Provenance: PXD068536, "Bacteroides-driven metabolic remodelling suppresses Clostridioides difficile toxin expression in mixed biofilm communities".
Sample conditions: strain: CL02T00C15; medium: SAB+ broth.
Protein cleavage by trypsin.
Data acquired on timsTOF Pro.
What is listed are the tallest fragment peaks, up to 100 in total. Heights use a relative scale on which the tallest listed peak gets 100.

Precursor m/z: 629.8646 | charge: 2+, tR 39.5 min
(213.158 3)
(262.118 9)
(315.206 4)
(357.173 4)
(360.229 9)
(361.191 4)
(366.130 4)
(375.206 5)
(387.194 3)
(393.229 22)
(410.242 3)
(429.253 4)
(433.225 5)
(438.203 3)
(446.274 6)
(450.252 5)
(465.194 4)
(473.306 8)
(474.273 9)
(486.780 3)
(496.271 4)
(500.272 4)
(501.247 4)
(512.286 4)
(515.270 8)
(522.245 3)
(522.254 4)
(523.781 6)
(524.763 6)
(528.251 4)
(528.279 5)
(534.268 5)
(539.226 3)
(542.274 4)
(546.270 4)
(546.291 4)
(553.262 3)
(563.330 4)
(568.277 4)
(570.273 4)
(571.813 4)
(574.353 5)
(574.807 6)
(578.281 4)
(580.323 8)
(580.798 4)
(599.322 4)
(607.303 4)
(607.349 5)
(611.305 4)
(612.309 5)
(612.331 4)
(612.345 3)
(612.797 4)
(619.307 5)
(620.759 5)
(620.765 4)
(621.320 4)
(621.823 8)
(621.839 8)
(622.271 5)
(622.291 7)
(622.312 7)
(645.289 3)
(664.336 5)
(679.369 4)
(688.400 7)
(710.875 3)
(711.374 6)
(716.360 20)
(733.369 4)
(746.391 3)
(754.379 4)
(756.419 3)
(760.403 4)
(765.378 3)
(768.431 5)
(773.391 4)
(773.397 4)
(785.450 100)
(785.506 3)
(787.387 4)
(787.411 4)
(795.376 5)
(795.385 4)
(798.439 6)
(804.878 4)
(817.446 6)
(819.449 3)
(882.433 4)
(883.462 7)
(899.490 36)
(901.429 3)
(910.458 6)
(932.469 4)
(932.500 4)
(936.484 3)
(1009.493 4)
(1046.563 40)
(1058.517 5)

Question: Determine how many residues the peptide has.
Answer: Length: 12 residues.

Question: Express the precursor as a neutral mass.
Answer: Subtract 1.00728 from the m/z and multiply the result by 2: 1257.715 Da.

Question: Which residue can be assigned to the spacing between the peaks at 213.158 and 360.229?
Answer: The gap equals 147.071 and corresponds to phenylalanine (F), which has a residue mass of 147.068.

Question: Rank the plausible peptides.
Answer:
  VIFNPNTGGIVK [secure]

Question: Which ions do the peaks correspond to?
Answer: y5 (473.31), y6 (574.35), y7 (688.40), y8 (785.45), y8²⁺ (393.23), y9 (899.49), y9²⁺ (450.25), y10 (1046.56), y10²⁺ (523.78), y11²⁺ (580.32), b2 (213.16), b3 (360.23), b4 (474.27), y8-NH3 (768.43), y10-NH3²⁺ (515.27), y11-NH3²⁺ (571.81), b9-H2O (882.43), a4 (446.27), internal FN (262.12)

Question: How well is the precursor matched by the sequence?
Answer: We calculate m/z 629.8613, so the error is +5.2 ppm.

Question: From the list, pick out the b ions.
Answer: b2, b3 and b4.

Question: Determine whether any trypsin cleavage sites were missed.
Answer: It has none.